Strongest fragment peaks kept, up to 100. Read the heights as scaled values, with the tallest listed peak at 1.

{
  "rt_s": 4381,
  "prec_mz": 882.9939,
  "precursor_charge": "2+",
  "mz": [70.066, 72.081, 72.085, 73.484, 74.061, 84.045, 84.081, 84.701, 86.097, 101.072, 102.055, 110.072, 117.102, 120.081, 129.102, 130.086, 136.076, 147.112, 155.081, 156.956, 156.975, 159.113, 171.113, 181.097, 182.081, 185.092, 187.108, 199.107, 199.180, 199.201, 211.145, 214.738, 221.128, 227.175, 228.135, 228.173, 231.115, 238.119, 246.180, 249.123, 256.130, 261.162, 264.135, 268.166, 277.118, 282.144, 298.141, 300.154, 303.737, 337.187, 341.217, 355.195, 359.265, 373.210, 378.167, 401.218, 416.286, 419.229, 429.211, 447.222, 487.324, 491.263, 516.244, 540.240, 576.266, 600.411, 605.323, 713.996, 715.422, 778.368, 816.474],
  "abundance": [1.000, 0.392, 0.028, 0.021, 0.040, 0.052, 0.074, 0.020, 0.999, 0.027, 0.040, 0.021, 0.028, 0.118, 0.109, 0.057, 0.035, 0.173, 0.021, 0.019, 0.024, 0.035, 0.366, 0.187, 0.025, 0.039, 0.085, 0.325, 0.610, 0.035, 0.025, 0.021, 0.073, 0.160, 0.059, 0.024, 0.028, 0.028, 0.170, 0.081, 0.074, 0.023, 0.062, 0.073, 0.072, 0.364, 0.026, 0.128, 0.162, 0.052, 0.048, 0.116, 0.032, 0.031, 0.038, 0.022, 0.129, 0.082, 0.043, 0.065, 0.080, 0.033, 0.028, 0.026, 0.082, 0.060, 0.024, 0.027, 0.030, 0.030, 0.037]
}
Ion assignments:
147.112 y1 +K
246.180 y2 +V
359.265 y3 +I
416.286 y4 +G
487.324 y5 +A
600.411 y6 +I
816.474 y8 +TD
227.175 b2 +II
129.102 y1-H2O
130.086 y1-NH3
199.180 a2
171.113 int. GI
181.097 int. PT-H2O
199.107 int. PT
211.145 int. IP
221.128 int. TF-CO
249.123 int. TF
277.118 int. FE
282.144 int. PTT-H2O
300.154 int. PTT
341.217 int. AGIV
378.167 int. TFE
447.222 int. PTTF
576.266 int. PTTFE
70.066 P immonium
72.081 V immonium
74.061 T immonium
84.045 E-H2O immonium
84.081 K-NH3 immonium
86.097 L/I immonium
102.055 E immonium
120.081 F immonium
Top hit: IIPTTFEFTDIAGIVK (confidence 99%)
Mods: none | Molecular formula: C84H133N17O24 | Matched intensity: 80% | Cleavages seen: 8 of 15 | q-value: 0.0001 | From protein: Ribosome-binding ATPase YchF (ychF, A0A3F3H1Q0) | Organism: Fructobacillus tropaeoli | Measured neutral mass: 1763.973 Da

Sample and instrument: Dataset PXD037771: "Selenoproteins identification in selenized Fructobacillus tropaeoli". Sample origin: Fructobacillus tropaeoli. Experimental condition: strain: CRL 2034; material: cell-free extract; medium: MRSf; time: 24 h growth; extract: size-exclusion chromatography selenium peak fraction, trypsin digest. enzyme=trypsin. Note that the data were acquired on Q Exactive HF with HCD fragmentation.